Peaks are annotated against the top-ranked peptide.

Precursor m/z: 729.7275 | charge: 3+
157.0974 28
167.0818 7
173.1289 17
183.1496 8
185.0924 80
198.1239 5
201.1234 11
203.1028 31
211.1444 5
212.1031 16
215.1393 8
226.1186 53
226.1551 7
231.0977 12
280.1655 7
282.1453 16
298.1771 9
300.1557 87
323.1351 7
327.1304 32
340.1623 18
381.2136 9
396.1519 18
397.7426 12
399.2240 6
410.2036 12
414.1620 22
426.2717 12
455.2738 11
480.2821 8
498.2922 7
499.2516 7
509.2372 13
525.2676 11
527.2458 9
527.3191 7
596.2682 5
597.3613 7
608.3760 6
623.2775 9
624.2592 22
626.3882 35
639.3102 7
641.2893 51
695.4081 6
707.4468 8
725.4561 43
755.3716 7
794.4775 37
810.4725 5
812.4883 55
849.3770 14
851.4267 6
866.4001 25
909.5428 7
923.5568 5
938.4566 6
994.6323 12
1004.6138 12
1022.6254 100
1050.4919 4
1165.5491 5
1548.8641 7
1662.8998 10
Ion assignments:
173.1289  int. TV-28
183.1496  int. PL-28
185.0924  y2-18
198.1239  int. PQ-28
201.1234  int. TV
203.1028  y2
211.1444  int. PL
212.1031  int. PN
226.1186  int. PQ
226.1551  b2
280.1655  int. PTV-18
282.1453  y3-18
298.1771  int. PTV
300.1557  y3
327.1304  int. PND
340.1623  int. NPQ
397.7426  b8-18^2
399.2240  int. PTVT
410.2036  y4-18
414.1620  int. PNDS
426.2717  b4
455.2738  b9^2
498.2922  int. PTVTV
525.2676  y5
527.2458  int. PNDSI
527.3191  b5
597.3613  int. PTVTVV
608.3760  b6-18
626.3882  b6
639.3102  y6
641.2893  int. PNDSIN
707.4468  b7-18
725.4561  b7
794.4775  b8-18
812.4883  b8
909.5428  b9
994.6323  a10
1004.6138  b10-18
1022.6254  b10
1050.4919  y10-18
1165.5491  y11
1548.8641  b15
1662.8998  b16
Hits:
1. KPTVTVVSPLPNDSINPQPSP [99%]
Modifications: none
Molecular formula: C97H159N25O32
Error: +1.1 ppm
Explained intensity: 80%
Source protein: Protein EVI2B (Evi2b, Q8VD58)
Location: 354-374
Protein's organism: Mus musculus
Observed mass: 2186.161 Da

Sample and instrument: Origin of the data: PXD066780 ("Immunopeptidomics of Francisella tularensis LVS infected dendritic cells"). Undigested sample; no protease applied. Acquisition was done on Q Exactive.